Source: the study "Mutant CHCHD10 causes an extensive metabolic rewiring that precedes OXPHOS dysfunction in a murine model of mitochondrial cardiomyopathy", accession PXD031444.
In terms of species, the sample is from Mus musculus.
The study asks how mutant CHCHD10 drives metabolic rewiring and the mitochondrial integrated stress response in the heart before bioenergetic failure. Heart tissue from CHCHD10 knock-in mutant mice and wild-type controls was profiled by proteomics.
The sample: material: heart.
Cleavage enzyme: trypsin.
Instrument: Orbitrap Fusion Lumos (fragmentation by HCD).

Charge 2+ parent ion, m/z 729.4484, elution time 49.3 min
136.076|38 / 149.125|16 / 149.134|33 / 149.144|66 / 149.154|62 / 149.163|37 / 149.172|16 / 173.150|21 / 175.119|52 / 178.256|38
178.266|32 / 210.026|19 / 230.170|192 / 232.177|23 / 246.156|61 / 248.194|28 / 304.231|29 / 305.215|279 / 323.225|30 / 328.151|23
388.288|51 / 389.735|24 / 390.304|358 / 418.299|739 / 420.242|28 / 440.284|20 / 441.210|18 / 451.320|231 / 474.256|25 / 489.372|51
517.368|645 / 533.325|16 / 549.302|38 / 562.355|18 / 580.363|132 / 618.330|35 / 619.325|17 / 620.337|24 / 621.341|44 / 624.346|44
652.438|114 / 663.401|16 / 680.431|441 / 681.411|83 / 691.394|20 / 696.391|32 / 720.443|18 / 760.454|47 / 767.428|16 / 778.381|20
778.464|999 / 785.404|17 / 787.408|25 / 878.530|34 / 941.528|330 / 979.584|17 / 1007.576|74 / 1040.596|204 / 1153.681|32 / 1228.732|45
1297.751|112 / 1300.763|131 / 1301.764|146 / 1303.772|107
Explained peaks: imm(Y) (136.076); tag ion (305.215); int(PTE) (328.151); y4^2+ (389.735); a1 (390.304); b1 (418.299); y1 (451.320); a2 (489.372); b2 (517.368); y2-H2O (562.355); y2 (580.363); a3 (652.438); y3-H2O (663.401); b3 (680.431); y3 (681.411); parent-H2O^2+ (720.443); y4-H2O (760.454); y4 (778.464); b5 (878.530); y5 (941.528); a6 (979.584); b6 (1007.576); y6 (1040.596)
Suggested sequence: (tmtpro)-IVYPTEK(tmtpro) (99%)
Modifications: a TMTpro tag on the N-terminus and a TMTpro tag on K7
Elemental formula: C56[13C]14H114N10[15N]4O18
Error: +2.5 ppm
Matched intensity: 73%
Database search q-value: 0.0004
Protein match: LIM and SH3 domain protein 1 (Lasp1, Q61792)
Residues: 11-17
Species: Mus musculus
Observed mass: 1456.882 Da
Residues whose order the peaks leave open: none